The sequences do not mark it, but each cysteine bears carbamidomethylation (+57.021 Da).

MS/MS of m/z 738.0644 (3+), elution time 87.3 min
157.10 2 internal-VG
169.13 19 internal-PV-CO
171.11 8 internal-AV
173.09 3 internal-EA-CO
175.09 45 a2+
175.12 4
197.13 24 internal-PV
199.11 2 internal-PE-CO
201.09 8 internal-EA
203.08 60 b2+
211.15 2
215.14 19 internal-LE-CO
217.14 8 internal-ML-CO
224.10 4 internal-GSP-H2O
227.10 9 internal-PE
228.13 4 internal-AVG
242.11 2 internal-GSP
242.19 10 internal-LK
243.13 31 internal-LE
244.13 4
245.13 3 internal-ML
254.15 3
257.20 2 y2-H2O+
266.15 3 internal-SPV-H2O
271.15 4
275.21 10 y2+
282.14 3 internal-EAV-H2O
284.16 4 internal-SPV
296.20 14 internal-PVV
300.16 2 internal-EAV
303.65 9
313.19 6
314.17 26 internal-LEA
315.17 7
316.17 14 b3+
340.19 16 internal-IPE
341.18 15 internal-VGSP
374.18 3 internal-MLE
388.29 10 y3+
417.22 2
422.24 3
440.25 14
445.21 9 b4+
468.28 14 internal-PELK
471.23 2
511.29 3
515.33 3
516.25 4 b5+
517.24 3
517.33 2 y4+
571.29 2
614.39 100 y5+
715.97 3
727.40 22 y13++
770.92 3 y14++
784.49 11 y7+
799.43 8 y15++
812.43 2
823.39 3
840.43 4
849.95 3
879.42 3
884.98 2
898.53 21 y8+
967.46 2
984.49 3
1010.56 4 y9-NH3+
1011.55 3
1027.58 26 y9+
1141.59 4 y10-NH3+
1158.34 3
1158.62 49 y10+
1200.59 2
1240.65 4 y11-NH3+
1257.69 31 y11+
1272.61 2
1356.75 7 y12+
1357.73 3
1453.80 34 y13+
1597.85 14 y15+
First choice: AMLEAVGSPVVMENGIPELKK
Match confidence: firm
Alternative assignments: none in contention
Mods: none
Molecular formula: C97H166N24O30S2
Matched intensity: 87%
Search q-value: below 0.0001
Observed mass: 2211.171 Da
Order not fixed by the main ion series: A1-M2, G15-I16

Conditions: The sample derives from Streptococcus mutans serotype C. Experimental condition: material: cytoplasmic membrane; medium: Terleckyj defined medium; genotype: srtA deletion. The peptides result from digestion with trypsin. Recorded on Q Exactive HF.